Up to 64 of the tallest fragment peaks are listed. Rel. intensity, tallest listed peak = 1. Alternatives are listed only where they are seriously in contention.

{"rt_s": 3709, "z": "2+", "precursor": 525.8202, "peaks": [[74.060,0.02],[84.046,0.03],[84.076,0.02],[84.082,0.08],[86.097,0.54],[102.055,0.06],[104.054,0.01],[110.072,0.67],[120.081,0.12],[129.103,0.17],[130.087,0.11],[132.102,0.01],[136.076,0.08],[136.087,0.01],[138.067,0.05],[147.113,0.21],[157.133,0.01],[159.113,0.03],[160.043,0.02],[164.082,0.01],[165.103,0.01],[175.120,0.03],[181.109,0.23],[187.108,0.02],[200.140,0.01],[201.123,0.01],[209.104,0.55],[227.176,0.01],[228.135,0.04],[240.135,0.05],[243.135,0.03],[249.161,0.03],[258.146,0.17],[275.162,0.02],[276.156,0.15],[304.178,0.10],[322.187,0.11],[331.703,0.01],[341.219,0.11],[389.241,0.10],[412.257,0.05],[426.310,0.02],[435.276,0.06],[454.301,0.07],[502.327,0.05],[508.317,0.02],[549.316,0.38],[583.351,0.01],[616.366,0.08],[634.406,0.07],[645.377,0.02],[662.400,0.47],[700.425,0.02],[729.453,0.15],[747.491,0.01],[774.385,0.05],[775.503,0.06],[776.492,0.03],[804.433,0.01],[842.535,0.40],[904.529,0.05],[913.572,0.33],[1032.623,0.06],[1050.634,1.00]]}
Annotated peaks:
m/z 84.046: immonium E-H2O
m/z 84.082: immonium K-NH3
m/z 86.097: immonium L/I
m/z 102.055: immonium E
m/z 110.072: immonium H
m/z 129.103: y1-H2O
m/z 130.087: y1-NH3
m/z 147.113: y1
m/z 181.109: a2
m/z 200.140: int LN-CO
m/z 209.104: b2
m/z 227.176: int IL
m/z 228.135: int LN
m/z 243.135: int LE
m/z 258.146: y2-H2O
m/z 275.162: b5(2+)
m/z 276.156: y2
m/z 304.178: b3-H2O
m/z 322.187: b3
m/z 331.703: b6(2+)
m/z 341.219: int ILN
m/z 389.241: y3
m/z 412.257: int AILN
m/z 435.276: b4
m/z 454.301: int ILNI
m/z 502.327: y4
m/z 549.316: b5
m/z 616.366: y5
m/z 634.406: a6
m/z 645.377: b6-NH3
m/z 662.400: b6
m/z 729.453: y6
m/z 842.535: y7
m/z 904.529: b8
m/z 913.572: y8
m/z 1050.634: precursor
Candidate: HAILNILEK (confidence 0.99)
Formula: C48H83N13O13; Explained intensity: 89%; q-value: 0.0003; Protein: Nuclear pore complex protein Nup205 (NUP205, Q92621); Protein positions: 1034-1042; Observed mass: 1049.626 Da; Order not fixed by the main ion series: none

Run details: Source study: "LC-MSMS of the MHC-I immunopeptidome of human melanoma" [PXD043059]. Sample source (organism): Homo sapiens. There was no protease digestion in this experiment. Recorded on orbitrap.